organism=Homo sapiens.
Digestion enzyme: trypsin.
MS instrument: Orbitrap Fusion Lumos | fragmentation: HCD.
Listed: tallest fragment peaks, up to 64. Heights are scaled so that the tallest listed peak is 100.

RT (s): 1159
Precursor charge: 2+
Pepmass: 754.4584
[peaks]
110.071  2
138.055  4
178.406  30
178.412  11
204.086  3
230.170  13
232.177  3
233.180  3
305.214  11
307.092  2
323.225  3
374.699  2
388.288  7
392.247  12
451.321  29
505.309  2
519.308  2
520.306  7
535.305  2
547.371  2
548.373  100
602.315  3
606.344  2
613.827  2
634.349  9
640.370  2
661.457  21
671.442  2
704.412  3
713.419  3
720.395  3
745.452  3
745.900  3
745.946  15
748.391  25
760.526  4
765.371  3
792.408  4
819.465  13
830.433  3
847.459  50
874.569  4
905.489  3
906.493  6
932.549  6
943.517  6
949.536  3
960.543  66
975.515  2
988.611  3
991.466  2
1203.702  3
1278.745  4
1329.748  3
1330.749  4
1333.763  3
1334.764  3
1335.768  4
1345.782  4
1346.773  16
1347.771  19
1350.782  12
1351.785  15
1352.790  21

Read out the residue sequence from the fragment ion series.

The precursor has m/z 754.4584 and charge 2+, which gives a neutral mass of 1506.902 Da.

Reading from the C-terminal end, the y series starts at water plus a proton (19.018):
y1 451.321: +432.303 = K(+304.21)
y2 548.373: +97.052 = P
y3 661.457: +113.084 = L/I
y4 760.526: +99.069 = V
y5 874.569: +114.043 = N
y6 988.611: +114.042 = N
Final y -> MH+: 519.30 = a gap that fits N + T, or Q + S, after taking off the terminal +304.21 (order open)

The b series is read from the N-terminus and starts from a proton (1.007):
b1 392.247: +391.240 = S with the terminal +304.21
b2 520.306: +128.059 = Q
b3 634.349: +114.043 = N
b4 748.391: +114.042 = N
b5 847.459: +99.068 = V
b6 960.543: +113.084 = L/I
From the last b ion to the whole peptide (MH+, less water): 529.36 = a gap that fits K(+304.21) + P (order open)

Match = (tmtpro)-SQNNVLPK(tmtpro), mass (calc.) = 1506.902 Da. Note that the steps do not separate L from I.

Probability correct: 0.99
Interpreted peaks: 451.321 is y(1) +K(tmtpro); 548.373 is y(2) +P; 661.457 is y(3) +L; 760.526 is y(4) +V; 874.569 is y(5) +N; 988.611 is y(6) +N; 392.247 is b(1) +(tmtpro)-S; 520.306 is b(2) +Q; 634.349 is b(3) +N; 748.391 is b(4) +N; 847.459 is b(5) +V; 960.543 is b(6) +L; 830.433 is b(5)-NH3; 943.517 is b(6)-NH3; 720.395 is a(4); 819.465 is a(5); 932.549 is a(6); 745.452 is precursor-H2O++; 745.946 is precursor-NH3++; 305.214 is intact tag